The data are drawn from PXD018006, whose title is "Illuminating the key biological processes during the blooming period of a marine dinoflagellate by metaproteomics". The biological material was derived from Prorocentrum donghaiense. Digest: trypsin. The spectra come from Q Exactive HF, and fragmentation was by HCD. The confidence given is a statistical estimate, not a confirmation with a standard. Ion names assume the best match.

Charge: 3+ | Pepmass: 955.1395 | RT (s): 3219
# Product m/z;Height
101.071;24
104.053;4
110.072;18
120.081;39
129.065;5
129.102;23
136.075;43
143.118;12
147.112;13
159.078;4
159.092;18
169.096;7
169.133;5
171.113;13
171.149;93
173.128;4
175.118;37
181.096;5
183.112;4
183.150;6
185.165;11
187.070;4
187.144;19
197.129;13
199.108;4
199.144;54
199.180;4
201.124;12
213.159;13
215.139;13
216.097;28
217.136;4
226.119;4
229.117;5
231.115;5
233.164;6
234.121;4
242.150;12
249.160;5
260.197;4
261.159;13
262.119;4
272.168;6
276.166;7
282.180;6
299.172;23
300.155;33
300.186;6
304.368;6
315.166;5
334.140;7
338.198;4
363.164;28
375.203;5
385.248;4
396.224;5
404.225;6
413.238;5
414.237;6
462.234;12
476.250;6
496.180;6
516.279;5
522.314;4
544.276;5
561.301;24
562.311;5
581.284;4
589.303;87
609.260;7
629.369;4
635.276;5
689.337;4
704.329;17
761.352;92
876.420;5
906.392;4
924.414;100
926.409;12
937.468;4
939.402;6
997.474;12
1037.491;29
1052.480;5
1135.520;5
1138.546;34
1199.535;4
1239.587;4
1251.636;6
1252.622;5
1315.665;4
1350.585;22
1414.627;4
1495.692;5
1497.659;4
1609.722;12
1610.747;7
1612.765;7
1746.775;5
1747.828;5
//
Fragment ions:
- y1 +R, 175.118
- y2 +T, 276.166
- y3 +Q, 404.225
- y5 +GQ, 589.303
- y6 +D, 704.329
- y7 +G, 761.352
- y8 +Y, 924.414
- y9 +L, 1037.491
- y10 +T, 1138.546
- y11 +I, 1251.636
- y13 +ED, 1495.692
- y14 +N, 1609.722
- b2 +VV, 199.144
- b3 +T, 300.186
- b4 +N, 414.237
- b5 +F, 561.301
- b14, 1612.765
- y8-H2O, 906.392
- b3-H2O, 282.180
- b4-H2O, 396.224
- b5-NH3, 544.276
- a2, 171.149
- int. VT-CO, 173.128
- int. VT-H2O, 183.112
- int. IT-CO, 187.144
- int. IT-H2O, 197.129
- int. VT, 201.124
- int. IT, 215.139
- int. TN, 216.097
- int. DI, 229.117
- int. FI-CO, 233.164
- int. NF-CO, 234.121
- int. FI, 261.159
- int. NF, 262.119
- int. VTN, 315.166
- int. TNF, 363.164
- int. NFI, 375.203
- int. VTNF, 462.234
- int. TNFI, 476.250
- int. HNED, 496.180
- Imm-Q, 101.071
- Imm-M, 104.053
- Imm-H, 110.072
- Imm-F, 120.081
- Imm-Y, 136.075
Top candidate: VVTNFIMQALHNEDITLYGDGQQTR
Confidence in the match: 99%
Theoretical neutral mass: 2862.3970 Da
Bonds covered: 16 of 24
Residues whose order the peaks leave open: I6-H11, E13-D14, G21-Q22